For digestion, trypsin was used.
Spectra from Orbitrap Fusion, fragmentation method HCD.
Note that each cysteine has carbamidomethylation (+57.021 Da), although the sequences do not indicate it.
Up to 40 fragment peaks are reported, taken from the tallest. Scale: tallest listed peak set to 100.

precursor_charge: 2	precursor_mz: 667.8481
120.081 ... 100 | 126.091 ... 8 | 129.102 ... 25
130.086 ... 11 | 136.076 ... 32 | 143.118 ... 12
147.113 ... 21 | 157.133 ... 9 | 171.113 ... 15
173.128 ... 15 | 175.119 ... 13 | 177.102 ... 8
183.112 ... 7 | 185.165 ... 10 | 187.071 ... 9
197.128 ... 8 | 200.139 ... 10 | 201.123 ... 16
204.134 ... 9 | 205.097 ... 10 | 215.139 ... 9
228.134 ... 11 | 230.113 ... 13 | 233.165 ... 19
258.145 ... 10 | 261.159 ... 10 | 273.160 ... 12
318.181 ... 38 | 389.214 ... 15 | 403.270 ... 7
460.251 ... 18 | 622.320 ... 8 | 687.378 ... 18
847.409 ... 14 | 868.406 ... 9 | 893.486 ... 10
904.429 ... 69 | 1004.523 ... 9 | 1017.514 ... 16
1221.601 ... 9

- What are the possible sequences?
  - IGFIGCGGIANQK	0.99

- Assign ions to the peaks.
  imm(F): 120.08
y1-H2O: 129.10
y1-NH3: 130.09
a2: 143.12
y1: 147.11
b2: 171.11
GF-CO internal: 177.10
GF internal: 205.10
GGI internal: 228.13
FI-CO internal: 233.17
y2-NH3: 258.15
FI internal: 261.16
b3: 318.18
y3: 389.21
y4: 460.25
y7: 687.38
y8: 847.41
y9: 904.43
y10: 1017.51
y12: 1221.60

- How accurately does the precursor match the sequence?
  The m/z calculates to 667.8479, so the error is +0.3 ppm.